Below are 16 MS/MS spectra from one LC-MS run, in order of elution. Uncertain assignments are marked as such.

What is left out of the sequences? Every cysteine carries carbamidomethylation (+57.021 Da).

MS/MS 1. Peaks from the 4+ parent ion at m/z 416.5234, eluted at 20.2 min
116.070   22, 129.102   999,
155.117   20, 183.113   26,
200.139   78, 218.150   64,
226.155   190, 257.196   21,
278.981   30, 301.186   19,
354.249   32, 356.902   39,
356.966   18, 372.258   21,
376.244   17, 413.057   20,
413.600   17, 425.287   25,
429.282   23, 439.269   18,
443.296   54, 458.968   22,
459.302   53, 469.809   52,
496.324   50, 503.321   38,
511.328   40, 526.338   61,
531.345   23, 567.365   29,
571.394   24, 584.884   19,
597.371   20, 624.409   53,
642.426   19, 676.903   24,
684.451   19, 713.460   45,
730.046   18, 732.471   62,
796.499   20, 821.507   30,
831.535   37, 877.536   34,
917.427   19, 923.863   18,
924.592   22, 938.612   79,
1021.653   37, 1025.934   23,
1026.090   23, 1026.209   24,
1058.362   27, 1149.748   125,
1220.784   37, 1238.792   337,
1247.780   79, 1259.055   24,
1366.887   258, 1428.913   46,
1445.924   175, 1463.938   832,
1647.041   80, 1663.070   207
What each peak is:
183.113  b2-NH3
200.139  b2
218.150  y2
226.155  internal KP
257.196  internal KK
301.186  internal KTA
354.249  internal KPK
413.600  y12+++
425.287  b4
429.282  internal KTAK
443.296  y4
469.809  y9++
496.324  internal PKAAK
511.328  b10++
526.338  b5
531.345  y15+++
571.394  y5
597.371  b6
642.426  y6
713.460  y7
732.471  y14++
938.612  y9
1021.653  b10
1220.784  b12
1238.792  y12
1366.887  y13
1428.913  b14-NH3
1445.924  b14
1463.938  y14
1663.070  p
Suggested sequence: AKPKTAKPKAAKPKKA
Assignment confidence: 0.98
Monoisotopic mass: 1662.0668 Da; Intensity explained: 59%; Bonds covered: 12 of 15; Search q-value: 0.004; From protein: Histone H1.4 (H1-4, P10412)

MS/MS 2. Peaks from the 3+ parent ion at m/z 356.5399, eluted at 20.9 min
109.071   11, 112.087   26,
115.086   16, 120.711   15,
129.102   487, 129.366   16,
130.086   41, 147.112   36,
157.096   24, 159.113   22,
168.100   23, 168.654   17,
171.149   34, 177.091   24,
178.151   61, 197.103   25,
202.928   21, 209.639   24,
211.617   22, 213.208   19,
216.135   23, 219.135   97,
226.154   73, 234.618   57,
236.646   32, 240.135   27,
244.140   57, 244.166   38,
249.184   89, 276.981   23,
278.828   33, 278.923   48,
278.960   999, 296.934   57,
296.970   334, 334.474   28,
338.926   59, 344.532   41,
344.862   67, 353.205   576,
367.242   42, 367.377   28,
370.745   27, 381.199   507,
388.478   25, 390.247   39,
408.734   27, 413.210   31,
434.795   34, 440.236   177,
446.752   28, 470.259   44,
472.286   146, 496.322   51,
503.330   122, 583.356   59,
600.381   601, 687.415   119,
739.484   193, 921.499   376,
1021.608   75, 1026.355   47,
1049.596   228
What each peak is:
112.087  imm(R-NH3)
129.102  y1-H2O
130.086  y1-NH3
147.112  y1
216.135  y2-H2O
234.618  b4++
244.140  b2
353.205  a3
367.242  internal PLR
381.199  b3
390.247  y3
408.734  b7-H2O++
503.330  y4
583.356  y5-NH3
600.381  y5
687.415  y6
921.499  b8
Suggested sequence: RSHSPLRSK
Assignment confidence: 0.95
Monoisotopic mass: 1066.5996 Da; Intensity explained: 47%; Bonds covered: 6 of 8; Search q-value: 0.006; From protein: Apoptotic chromatin condensation inducer in the nucleus (ACIN1, Q9UKV3)

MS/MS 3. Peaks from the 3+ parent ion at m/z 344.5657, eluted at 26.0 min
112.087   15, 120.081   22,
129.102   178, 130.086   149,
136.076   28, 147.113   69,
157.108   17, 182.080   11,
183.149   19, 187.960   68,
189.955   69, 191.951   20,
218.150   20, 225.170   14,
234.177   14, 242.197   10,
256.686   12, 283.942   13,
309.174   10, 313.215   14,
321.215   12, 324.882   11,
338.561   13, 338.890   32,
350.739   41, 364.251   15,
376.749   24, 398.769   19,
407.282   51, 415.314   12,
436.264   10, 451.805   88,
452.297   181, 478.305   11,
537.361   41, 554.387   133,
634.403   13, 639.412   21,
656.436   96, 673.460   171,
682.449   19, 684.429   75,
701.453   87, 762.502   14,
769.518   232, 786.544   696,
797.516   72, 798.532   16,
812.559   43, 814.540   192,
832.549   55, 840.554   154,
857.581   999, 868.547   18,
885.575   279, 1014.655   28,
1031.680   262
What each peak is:
112.087  imm(R-NH3)
120.081  imm(F)
129.102  y1-H2O
130.086  y1-NH3
147.113  y1
218.150  y2
242.197  a2
338.561  p-H2O+++
338.890  p-NH3+++
398.769  b6-H2O++
478.305  y4
537.361  b4-NH3
554.387  b4
634.403  y5
673.460  a5
684.429  b5-NH3
701.453  b5
762.502  y6
786.544  a6
797.516  b6-NH3
814.540  b6
857.581  a7
868.547  b7-NH3
885.575  b7
1031.680  p
Suggested sequence: RIKRFLAK
Assignment confidence: 0.98
Monoisotopic mass: 1030.6764 Da; Intensity explained: 72%; Bonds covered: 6 of 7; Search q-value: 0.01; From protein: Large ribosomal subunit protein eL39 (RPL39, P62891)

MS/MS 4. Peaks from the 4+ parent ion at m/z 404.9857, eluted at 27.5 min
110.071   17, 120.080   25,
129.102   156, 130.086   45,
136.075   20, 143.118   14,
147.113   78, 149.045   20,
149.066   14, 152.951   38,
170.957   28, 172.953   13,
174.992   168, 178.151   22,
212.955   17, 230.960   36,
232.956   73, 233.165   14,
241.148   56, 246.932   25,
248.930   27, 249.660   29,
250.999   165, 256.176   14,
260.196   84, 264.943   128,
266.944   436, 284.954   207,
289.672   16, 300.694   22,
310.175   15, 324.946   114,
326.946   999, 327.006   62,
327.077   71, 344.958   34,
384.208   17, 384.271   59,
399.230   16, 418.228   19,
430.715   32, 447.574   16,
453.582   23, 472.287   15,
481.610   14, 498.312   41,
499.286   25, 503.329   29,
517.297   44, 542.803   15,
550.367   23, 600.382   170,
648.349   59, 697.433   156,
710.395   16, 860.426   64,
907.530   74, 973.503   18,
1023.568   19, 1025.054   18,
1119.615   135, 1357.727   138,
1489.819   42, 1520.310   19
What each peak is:
120.080  b2-NH3++
129.102  y1-H2O
130.086  y1-NH3
147.113  y1
241.148  b4-NH3++
249.660  b4++
256.176  b2
260.196  y2
289.672  b5-NH3++
384.271  b3
498.312  b4
710.395  b6
907.530  y7
1119.615  y9
1357.727  b11
Suggested sequence: RVKNPDKRFTDLK
Assignment confidence: 0.95
Monoisotopic mass: 1615.9158 Da; Intensity explained: 21%; Bonds covered: 6 of 12; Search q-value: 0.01; From protein: Sorting nexin-4 (SNX4, O95219)

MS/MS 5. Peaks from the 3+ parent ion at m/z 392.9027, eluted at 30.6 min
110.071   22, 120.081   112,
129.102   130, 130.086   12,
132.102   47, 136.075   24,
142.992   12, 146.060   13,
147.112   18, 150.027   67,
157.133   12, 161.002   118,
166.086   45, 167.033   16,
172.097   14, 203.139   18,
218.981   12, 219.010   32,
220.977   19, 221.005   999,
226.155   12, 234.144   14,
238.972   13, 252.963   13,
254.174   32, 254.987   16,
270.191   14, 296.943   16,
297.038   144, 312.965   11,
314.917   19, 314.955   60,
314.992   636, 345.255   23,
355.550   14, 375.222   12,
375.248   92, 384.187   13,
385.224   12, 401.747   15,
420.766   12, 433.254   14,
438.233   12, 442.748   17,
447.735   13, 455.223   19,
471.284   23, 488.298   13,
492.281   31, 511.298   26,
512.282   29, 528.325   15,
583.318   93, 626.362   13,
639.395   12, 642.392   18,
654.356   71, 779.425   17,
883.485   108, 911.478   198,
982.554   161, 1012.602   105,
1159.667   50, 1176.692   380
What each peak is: nothing assigned
Suggested sequence: unidentified

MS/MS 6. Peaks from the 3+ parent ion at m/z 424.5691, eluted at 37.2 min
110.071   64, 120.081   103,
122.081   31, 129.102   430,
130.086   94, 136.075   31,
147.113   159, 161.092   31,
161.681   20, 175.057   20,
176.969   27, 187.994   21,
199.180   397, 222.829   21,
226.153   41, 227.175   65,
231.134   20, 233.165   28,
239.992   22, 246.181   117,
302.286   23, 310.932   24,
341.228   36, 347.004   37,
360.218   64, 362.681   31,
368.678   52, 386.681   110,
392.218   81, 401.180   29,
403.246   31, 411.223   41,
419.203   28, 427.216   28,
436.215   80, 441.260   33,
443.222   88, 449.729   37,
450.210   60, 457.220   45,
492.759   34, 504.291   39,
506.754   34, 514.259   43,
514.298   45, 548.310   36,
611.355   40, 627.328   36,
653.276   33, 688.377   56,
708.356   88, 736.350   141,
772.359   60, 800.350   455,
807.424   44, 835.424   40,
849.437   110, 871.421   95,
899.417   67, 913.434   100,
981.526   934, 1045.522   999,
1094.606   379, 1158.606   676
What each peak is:
110.071  imm(H)
120.081  imm(F)
129.102  y1-H2O
130.086  y1-NH3
147.113  y1
199.180  a2
227.175  b2
246.181  y2
360.218  y6-CH4SO++
392.218  y6++
419.203  internal FDR
449.729  y7++
514.259  y8-H2O++
627.328  y5
981.526  y8-CH4SO
1045.522  y8
1094.606  y9-CH4SO
1158.606  y9
Suggested sequence: LLFDRPM(+15.99)HVK
Assignment confidence: 0.99
Monoisotopic mass: 1270.6856 Da; Intensity explained: 65%; Bonds covered: 7 of 9; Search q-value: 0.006; From protein: Heterogeneous nuclear ribonucleoprotein M (HNRNPM, P52272)

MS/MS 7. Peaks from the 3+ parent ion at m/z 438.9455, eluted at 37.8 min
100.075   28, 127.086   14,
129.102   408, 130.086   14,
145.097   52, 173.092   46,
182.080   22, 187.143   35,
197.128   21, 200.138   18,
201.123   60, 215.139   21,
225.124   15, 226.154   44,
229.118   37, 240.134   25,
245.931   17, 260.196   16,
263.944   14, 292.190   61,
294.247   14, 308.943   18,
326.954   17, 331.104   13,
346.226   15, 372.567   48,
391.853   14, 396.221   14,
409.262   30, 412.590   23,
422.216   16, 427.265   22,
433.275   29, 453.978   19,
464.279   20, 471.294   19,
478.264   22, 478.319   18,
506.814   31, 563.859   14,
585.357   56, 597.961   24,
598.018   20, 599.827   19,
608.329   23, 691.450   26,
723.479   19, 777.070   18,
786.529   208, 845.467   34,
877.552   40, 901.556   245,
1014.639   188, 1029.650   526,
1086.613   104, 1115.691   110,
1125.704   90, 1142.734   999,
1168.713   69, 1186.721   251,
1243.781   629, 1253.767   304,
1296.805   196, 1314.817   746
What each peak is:
129.102  y1-H2O
130.086  y1-NH3
145.097  a2
173.092  b2
187.143  internal TL-CO
197.128  internal TL-H2O
200.138  y3-NH3++
201.123  internal DI-CO
215.139  internal TL
229.118  internal DI
260.196  y2
506.814  y8-NH3++
786.529  y6
901.556  y7
1029.650  y8
1125.704  y9-NH3
1142.734  y9
1168.713  b10
1243.781  y10
1314.817  p
Suggested sequence: ATLKDITRRLK
Assignment confidence: 0.98
Monoisotopic mass: 1313.8143 Da; Intensity explained: 67%; Bonds covered: 7 of 10; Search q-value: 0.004; From protein: ATP synthase F(1) complex subunit gamma, mitochondrial (ATP5F1C, P36542)

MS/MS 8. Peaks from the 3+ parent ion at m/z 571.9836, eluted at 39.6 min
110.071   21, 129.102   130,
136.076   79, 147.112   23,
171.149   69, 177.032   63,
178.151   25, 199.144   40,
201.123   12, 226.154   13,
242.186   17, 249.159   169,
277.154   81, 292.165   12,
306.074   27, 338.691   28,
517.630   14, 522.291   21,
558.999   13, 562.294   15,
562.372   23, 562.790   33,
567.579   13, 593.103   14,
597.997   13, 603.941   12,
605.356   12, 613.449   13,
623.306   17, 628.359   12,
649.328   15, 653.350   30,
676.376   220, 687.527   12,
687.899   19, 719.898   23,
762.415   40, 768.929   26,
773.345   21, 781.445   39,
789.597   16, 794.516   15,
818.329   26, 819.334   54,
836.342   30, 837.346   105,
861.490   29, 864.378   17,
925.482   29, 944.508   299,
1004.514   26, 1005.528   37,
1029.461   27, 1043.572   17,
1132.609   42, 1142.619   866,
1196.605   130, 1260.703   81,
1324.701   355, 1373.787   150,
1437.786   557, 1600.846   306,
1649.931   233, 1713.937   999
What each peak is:
136.076  imm(Y)
249.159  a2
277.154  b2
338.691  y5++
562.294  y4-NH3
676.376  y5
861.490  y7
1132.609  y10-CH4SO
1196.605  y10
1260.703  y11-CH4SO
1324.701  y11
1373.787  y12-CH4SO
1437.786  y12
1600.846  y13
1713.937  p
Suggested sequence: LYIKSTM(+15.99)GKPQRLY
Assignment confidence: 0.95
Monoisotopic mass: 1712.9284 Da; Intensity explained: 55%; Bonds covered: 6 of 13; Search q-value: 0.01; From protein: Large ribosomal subunit protein uL1 (RPL10A, P62906)

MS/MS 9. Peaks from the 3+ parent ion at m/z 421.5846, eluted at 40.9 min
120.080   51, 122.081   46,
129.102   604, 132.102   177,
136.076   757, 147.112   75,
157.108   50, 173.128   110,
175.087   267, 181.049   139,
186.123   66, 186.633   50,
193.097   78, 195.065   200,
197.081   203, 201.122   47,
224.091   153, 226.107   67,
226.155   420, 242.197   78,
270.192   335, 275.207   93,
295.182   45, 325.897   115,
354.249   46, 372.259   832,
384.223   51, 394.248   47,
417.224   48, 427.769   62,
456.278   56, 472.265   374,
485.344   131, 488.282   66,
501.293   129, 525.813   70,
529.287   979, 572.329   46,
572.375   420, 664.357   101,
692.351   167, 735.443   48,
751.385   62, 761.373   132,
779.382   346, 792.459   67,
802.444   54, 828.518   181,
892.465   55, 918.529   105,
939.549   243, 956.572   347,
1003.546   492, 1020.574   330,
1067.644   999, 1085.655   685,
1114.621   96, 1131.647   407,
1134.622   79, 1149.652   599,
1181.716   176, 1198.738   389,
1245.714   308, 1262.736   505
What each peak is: nothing assigned
Suggested sequence: none found

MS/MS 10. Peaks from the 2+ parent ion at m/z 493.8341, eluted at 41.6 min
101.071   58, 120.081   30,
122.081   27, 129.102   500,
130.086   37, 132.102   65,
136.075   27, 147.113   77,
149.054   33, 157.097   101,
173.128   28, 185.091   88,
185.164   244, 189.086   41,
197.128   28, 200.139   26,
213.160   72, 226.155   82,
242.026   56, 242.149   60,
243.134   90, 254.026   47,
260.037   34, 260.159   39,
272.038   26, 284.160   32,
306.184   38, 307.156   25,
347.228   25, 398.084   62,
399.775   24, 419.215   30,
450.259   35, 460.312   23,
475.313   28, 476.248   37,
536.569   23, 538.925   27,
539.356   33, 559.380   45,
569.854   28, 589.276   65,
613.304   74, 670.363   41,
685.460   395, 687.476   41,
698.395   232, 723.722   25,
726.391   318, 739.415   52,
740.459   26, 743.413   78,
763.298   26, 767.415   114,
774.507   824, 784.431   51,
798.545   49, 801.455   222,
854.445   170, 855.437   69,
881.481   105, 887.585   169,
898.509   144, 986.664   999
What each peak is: nothing assigned
Suggested sequence: unidentified

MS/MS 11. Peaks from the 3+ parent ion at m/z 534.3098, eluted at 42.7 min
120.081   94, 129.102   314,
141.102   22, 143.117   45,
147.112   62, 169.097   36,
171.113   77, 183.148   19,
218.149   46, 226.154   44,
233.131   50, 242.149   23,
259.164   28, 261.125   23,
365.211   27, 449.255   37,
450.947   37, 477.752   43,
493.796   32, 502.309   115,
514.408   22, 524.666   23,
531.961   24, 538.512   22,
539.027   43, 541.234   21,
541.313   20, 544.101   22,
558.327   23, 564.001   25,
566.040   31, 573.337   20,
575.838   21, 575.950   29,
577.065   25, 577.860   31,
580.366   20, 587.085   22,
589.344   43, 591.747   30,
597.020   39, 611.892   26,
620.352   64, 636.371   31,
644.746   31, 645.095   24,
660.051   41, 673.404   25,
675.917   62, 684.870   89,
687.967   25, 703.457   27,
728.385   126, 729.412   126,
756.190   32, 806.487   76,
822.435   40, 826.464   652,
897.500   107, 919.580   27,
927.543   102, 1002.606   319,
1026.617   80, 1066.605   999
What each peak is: nothing assigned
Suggested sequence: no confident match

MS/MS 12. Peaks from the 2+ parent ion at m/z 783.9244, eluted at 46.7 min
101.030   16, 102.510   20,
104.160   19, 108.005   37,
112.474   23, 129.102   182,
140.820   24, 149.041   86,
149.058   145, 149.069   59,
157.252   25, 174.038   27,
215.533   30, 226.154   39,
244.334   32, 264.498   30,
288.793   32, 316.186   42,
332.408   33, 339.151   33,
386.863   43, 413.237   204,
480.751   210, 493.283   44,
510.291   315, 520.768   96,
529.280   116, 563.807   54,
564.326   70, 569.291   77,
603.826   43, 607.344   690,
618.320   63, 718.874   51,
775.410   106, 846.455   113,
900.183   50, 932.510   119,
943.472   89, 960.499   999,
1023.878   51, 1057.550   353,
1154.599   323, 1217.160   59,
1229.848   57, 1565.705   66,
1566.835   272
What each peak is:
316.186  y3
413.237  y4
480.751  b10++
493.283  b5
510.291  y5
520.768  b11-NH3++
529.280  b11++
564.326  b6
569.291  b12-NH3++
607.344  y6
775.410  p-NH3++
846.455  b9
943.472  b10-NH3
960.499  b10
1057.550  b11
1154.599  b12
1566.835  p
Suggested sequence: APRPAAPANNPPPPSL
Assignment confidence: 0.90
Monoisotopic mass: 1565.8314 Da; Intensity explained: 73%; Bonds covered: 7 of 15; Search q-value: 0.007; From protein: Splicing factor 1 (SF1, Q15637)

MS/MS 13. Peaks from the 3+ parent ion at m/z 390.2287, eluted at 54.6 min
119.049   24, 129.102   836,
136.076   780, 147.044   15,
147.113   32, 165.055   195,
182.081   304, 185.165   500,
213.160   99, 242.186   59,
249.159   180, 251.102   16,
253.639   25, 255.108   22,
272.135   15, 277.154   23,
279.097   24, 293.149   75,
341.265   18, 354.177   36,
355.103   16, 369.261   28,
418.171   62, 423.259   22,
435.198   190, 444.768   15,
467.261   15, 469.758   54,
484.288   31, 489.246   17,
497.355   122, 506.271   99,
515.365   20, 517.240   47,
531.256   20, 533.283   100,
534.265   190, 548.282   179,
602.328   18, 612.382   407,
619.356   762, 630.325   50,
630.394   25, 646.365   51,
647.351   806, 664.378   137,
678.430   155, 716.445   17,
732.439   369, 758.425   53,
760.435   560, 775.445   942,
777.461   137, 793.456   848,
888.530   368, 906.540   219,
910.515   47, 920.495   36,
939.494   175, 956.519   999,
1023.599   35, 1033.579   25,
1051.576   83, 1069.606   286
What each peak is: nothing assigned
Suggested sequence: none found

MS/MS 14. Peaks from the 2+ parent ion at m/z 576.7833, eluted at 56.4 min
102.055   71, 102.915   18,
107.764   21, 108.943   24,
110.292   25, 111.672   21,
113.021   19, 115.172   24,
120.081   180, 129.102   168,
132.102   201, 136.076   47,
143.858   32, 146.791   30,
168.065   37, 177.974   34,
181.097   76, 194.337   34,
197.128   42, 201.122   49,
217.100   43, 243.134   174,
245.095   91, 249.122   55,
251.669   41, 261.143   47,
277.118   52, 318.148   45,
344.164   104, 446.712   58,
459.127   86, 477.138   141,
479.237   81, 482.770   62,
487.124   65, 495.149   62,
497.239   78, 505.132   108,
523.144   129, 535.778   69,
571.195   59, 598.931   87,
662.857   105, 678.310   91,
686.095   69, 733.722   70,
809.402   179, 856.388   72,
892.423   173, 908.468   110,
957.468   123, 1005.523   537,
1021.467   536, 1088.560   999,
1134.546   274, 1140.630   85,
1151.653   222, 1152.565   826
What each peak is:
102.055  imm(E)
120.081  imm(F)
132.102  y1
181.097  b2-CH4SO
217.100  a2
243.134  y2-H2O
245.095  b2
261.143  y2
344.164  b3
446.712  b8++
809.402  y7
892.423  b8
908.468  y8
957.468  b9-CH4SO
1005.523  y9
1021.467  b9
1152.565  p
Suggested sequence: M(+15.99)PVTKGDFEL
Assignment confidence: 0.90
Monoisotopic mass: 1151.5533 Da; Intensity explained: 48%; Bonds covered: 5 of 9; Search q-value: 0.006; From protein: Katanin p60 ATPase-containing subunit A-like 1 (KATNAL1, Q9BW62)

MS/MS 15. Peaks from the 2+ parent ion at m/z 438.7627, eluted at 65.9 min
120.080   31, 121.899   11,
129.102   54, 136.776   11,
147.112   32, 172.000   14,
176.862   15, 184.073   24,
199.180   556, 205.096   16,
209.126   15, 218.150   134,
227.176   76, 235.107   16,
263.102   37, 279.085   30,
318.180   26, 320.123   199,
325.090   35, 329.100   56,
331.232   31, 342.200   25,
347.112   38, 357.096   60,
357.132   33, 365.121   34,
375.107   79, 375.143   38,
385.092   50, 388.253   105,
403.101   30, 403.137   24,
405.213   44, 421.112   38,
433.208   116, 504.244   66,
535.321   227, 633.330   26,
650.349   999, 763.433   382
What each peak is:
120.080  imm(F)
129.102  y1-H2O
147.112  y1
199.180  a2
205.096  internal FG
218.150  y2
227.176  b2
235.107  internal DF-CO
263.102  internal DF
318.180  internal FGL
320.123  internal DFG
331.232  y3
342.200  b3
388.253  y4
433.208  internal IDFG
535.321  y5
633.330  y6-NH3
650.349  y6
763.433  y7
Suggested sequence: LIDFGLAK
Assignment confidence: 0.65
Lower-ranked matches: IIDFGLAK [0.30]
Mass alone cannot separate the I and L versions.

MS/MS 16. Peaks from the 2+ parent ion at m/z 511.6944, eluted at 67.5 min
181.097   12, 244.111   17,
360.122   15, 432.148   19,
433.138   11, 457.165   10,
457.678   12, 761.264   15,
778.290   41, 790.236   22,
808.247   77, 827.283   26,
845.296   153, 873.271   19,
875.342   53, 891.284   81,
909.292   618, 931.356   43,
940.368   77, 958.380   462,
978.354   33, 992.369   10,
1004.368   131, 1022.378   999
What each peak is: nothing assigned
Suggested sequence: unknown

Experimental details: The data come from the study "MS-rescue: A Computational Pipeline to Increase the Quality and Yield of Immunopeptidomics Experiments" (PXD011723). Species: Homo sapiens. Protease digestion: not performed. Note that the instrument was Orbitrap Fusion Lumos.